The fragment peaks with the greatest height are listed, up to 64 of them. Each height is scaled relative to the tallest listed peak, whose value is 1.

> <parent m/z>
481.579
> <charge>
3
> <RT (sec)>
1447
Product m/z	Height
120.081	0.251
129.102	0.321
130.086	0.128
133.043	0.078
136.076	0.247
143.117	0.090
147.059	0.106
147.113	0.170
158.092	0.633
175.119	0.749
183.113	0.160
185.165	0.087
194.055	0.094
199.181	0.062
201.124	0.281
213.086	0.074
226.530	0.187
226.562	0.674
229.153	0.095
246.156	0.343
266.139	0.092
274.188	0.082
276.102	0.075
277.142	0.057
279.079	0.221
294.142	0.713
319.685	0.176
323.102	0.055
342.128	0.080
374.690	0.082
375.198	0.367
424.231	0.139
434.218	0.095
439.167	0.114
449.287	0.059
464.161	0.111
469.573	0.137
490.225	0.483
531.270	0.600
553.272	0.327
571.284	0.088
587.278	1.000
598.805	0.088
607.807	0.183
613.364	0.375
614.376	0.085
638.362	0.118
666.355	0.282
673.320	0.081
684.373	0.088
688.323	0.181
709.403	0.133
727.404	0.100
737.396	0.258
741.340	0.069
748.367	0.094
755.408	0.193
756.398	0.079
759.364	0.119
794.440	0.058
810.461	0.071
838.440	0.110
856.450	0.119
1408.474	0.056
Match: EVGREIATPDEAR (prob. 0.99)
Modifications: none; Elemental formula: C59H99N19O23; Monoisotopic mass: 1441.7161 Da; Bonds covered: 9 of 12; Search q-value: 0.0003; Species: Fervidobacterium changbaicum; Observed mass: 1441.715 Da
Ion assignments:
ion	m/z
y(1)-NH3	158.092
y(1)	175.119
a(2)	201.124
int. PD	213.086
y(2)	246.156
b(5)-H2O²⁺	277.142
y(5)²⁺	294.142
int. PDE	342.128
y(3)	375.198
b(4)-H2O	424.231
y(4)	490.225
b(5)-H2O	553.272
b(5)	571.284
y(5)	587.278
y(11)-H2O²⁺	598.805
y(11)²⁺	607.807
b(6)-H2O	666.355
b(6)	684.373
y(6)	688.323
a(7)	727.404
b(7)-H2O	737.396
b(7)	755.408
y(7)	759.364
b(8)-H2O	838.440
b(8)	856.450

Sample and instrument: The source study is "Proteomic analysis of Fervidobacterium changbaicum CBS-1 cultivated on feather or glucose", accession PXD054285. organism=Fervidobacterium changbaicum. Sample details: strain: CBS-1; genome: CP026721. Digestion: trypsin. The mass spectrometer was Orbitrap Exploris 480.